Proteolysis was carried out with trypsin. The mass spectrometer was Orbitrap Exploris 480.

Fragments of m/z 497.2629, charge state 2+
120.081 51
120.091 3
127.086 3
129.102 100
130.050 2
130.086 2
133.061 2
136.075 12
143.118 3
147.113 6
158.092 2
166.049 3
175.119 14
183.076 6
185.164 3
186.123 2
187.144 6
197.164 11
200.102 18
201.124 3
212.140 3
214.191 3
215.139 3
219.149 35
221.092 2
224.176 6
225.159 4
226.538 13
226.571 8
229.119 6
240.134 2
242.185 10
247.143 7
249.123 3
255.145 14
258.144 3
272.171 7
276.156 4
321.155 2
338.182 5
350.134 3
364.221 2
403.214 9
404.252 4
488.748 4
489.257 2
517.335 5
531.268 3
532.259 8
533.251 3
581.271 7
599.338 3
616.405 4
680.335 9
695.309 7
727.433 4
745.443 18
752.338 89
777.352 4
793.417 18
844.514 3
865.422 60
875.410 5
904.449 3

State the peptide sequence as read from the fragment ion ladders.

A neutral mass of 992.511 Da follows from the precursor at m/z 497.2629 with charge 2+.

The y series goes from the C-terminus, and its starting value is water plus a proton (19.018):
y1 175.119: +156.101 = R
y2 272.171: +97.052 = P
y3 403.214: +131.043 = M
y4 532.259: +129.045 = E
y5 695.309: +163.050 = Y
y6 752.338: +57.029 = G
y7 865.422: +113.084 = L/I
From the final y ion to the full peptide (MH+): 128.10 = K

It matches KLGYEMPR, which is 992.511 Da by calculation. The steps do not tell L from I, so the letters chosen there are not shown by the ladders.

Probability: 0.99
Ion assignments: imm(Y) = 136.075 | y1-NH3 = 158.092 | y1 = 175.119 | a2 = 214.191 | b2-H2O = 224.176 | b2-NH3 = 225.159 | b2 = 242.185 | y2-NH3 = 255.145 | y2 = 272.171 | int GYE = 350.134 | y3 = 403.214 | parent-NH3++ = 488.748 | y4 = 532.259 | y5 = 695.309 | y6 = 752.338 | y7 = 865.422